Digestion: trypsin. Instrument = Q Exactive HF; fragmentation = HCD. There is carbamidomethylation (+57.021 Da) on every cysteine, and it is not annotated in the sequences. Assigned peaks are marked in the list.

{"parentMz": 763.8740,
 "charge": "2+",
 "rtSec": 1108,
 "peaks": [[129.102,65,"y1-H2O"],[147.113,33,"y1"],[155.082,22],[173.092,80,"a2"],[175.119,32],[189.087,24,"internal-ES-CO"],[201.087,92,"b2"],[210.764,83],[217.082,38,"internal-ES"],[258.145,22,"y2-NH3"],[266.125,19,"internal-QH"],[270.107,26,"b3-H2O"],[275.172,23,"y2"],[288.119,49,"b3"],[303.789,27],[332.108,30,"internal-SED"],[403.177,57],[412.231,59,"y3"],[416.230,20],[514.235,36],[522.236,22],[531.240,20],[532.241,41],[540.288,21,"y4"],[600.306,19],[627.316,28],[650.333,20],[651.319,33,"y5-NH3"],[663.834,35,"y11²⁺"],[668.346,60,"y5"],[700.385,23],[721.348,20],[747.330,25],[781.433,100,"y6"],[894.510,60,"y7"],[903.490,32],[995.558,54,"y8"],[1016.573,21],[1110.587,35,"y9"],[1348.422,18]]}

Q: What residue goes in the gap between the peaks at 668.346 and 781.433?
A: They sit 113.087 apart, and that matches leucine or isoleucine (L/I) (residue mass 113.084).

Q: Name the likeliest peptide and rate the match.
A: AESEDTLLQQHQK (90%)